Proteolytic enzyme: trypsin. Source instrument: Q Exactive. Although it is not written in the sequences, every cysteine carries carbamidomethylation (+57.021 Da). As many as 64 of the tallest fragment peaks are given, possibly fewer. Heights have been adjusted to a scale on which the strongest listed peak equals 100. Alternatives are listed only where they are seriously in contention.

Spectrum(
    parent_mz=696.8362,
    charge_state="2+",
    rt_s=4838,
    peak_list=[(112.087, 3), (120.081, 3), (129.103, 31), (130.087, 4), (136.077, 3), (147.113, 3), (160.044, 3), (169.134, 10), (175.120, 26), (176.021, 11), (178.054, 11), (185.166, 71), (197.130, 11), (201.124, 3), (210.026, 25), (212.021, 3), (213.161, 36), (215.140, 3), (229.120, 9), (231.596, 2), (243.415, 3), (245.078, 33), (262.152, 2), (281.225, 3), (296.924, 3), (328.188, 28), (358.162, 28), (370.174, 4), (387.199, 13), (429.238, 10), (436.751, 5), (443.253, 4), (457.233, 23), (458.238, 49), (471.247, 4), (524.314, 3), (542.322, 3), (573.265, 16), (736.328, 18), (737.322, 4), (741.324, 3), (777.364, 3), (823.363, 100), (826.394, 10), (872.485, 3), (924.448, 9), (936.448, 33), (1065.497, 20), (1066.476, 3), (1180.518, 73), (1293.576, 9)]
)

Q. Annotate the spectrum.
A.
| m/z | ion |
|---|---|
| 175.120 | y1 |
| 387.199 | y3 |
| 458.238 | y4 |
| 573.265 | y5 |
| 736.328 | y6 |
| 823.363 | y7 |
| 936.448 | y8 |
| 1065.497 | y9 |
| 1180.518 | y10 |
| 213.161 | b2 |
| 328.188 | b3 |
| 457.233 | b4 |
| 370.174 | y3-NH3 |
| 185.166 | a2 |
| 429.238 | a4 |
| 201.124 | int(IS) |
| 229.120 | int(LD) |
| 245.078 | int(DE) |
| 358.162 | int(LDE) |
| 471.247 | int(LDEI) |
| 112.087 | imm(R-NH3) |
| 136.077 | imm(Y) |

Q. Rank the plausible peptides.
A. VLDEISYDAPDR
Estimated confidence: 0.99
Other possibilities: none in contention

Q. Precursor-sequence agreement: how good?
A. The theoretical value, m/z 696.8357, yields a relative error of +0.7 ppm.

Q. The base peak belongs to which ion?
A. m/z 823.363 is labelled y7, which refers to the last 7 residues (SYDAPDR), charge 1+.

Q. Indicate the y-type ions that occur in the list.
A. y1, y3, y4, y5, y6, y7, y8, y9 and y10.